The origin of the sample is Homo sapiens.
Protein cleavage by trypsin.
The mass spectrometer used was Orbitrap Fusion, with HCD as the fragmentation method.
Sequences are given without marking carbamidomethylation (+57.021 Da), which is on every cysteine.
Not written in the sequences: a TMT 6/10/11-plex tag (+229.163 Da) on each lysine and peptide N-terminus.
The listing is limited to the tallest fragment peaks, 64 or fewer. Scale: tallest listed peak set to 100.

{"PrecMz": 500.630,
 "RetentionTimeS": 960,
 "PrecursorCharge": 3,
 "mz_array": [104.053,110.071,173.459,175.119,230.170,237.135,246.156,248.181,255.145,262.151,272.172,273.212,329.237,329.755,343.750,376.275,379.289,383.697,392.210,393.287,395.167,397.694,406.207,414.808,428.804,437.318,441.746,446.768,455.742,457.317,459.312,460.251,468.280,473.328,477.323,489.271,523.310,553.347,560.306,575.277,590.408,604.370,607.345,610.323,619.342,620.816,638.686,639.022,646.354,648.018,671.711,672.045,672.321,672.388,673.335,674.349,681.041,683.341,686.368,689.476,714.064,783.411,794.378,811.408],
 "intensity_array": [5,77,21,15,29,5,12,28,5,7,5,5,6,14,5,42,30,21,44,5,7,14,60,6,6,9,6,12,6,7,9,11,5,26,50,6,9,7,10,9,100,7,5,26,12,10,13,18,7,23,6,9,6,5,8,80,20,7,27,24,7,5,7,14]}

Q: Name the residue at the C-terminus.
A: Lysine (K)

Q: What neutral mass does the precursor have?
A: From (m/z − 1.00728) × 3 we get 1498.868 Da.

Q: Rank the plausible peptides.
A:
- VCANHVITK 0.99

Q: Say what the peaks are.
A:
- 110.07: immonium H
- 230.17: whole tag
- 237.14: internal HV
- 329.24: b1
- 376.28: y1
- 397.69: b5-NH3²⁺
- 406.21: b5²⁺
- 455.74: b6²⁺
- 459.31: y2-H2O
- 477.32: y2
- 489.27: b2
- 560.31: b3
- 590.41: y3
- 646.35: a4
- 674.35: b4
- 689.48: y4
- 783.41: a5
- 794.38: b5-NH3
- 811.41: b5

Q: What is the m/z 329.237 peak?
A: The ion b1 gives the peak at m/z 329.237; it corresponds to the first residue (V), charge 1+.

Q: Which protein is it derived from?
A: E3 SUMO-protein ligase RanBP2 (RANBP2, P49792), residues 2981 to 2989.